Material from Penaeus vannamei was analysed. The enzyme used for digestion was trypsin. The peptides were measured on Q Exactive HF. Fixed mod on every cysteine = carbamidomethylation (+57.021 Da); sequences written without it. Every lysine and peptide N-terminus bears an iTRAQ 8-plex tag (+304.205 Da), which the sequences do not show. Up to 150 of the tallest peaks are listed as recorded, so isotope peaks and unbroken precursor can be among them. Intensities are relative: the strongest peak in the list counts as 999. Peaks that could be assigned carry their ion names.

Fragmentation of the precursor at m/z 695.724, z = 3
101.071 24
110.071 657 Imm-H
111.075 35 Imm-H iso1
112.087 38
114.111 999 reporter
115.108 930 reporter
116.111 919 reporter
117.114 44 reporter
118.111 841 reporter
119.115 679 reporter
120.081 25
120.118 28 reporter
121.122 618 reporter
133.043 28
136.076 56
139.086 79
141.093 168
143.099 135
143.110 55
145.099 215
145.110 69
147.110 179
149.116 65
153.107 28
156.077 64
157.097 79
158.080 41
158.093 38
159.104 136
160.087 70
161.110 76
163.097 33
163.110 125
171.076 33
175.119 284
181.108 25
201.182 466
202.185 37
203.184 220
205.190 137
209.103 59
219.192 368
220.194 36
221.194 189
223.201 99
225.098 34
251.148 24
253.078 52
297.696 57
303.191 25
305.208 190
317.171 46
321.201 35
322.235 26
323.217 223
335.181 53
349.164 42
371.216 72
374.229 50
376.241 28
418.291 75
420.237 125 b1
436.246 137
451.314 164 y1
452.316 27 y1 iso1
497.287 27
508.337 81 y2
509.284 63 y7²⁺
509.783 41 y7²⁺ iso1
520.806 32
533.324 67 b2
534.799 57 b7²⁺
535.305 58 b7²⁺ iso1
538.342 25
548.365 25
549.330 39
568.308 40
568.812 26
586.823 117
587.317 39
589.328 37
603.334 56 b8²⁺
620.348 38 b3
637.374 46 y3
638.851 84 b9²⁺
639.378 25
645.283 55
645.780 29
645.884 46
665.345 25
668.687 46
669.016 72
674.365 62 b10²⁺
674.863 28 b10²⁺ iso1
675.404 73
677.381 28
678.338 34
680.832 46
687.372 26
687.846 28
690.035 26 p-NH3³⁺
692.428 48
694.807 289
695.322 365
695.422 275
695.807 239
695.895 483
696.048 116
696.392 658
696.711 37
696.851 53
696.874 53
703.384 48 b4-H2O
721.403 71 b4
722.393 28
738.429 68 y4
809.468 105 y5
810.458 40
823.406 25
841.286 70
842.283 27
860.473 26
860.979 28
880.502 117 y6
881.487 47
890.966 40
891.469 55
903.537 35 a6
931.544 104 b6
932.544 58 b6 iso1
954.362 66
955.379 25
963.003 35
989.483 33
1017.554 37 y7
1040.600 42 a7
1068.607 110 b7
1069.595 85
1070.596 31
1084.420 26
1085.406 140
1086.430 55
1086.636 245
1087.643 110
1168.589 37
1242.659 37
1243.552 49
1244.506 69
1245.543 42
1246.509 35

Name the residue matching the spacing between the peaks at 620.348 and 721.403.
Spacing 101.055 -> threonine (T), residue mass 101.048.

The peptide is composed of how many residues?
Number of residues: 14.

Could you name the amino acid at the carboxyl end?
Residue: lysine (K).

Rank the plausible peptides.
DLSTPLHHAATEGK
Confidence in the match: 99%

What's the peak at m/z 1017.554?
Assignment for m/z 1017.554: y7, i.e. the last 7 residues (HAATEGK), charge 1+.